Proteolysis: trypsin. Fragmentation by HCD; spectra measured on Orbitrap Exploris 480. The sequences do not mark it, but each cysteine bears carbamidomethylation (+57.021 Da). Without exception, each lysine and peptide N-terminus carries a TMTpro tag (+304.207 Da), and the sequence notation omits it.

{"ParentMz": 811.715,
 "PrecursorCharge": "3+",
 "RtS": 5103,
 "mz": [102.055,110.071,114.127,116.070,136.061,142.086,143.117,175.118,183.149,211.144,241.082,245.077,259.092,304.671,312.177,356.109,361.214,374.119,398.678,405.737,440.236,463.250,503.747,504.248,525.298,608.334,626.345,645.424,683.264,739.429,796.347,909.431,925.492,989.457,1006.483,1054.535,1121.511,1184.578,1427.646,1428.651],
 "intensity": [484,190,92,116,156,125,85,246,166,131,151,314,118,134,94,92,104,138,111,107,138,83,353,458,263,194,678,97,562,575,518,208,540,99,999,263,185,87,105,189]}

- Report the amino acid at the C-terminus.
  Arginine [R].

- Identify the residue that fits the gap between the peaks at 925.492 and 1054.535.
  Between the peaks lies a gap of 129.043, matching glutamate (E), for which the residue mass is 129.043.

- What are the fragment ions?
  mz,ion
175.12,y1
312.18,y2
440.24,y3
683.26,y4
796.35,y5
398.68,y5++
909.43,y6
1006.48,y7
503.75,y7++
1121.51,y8
525.30,b2
626.35,b3
739.43,b4
925.49,b6
1054.54,b7
1427.65,b10
989.46,y7-NH3
608.33,b3-H2O
183.15,int. PL-CO
211.14,int. PL
241.08,int. EE-H2O
245.08,int. DE
259.09,int. EE
356.11,int. DEE-H2O
374.12,int. DEE
102.06,immonium E
110.07,immonium H

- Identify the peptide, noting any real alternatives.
  - GYTLADEEEDPLIY(+79.97)QHR	99%

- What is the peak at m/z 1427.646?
  m/z 1427.646 is due to b10, that is, the first 10 residues (GYTLADEEED), charge 1+.

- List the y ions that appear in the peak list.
  y1, y2, y3, y4, y5, y6, y7 and y8.

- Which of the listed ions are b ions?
  b2, b3, b4, b6, b7 and b10.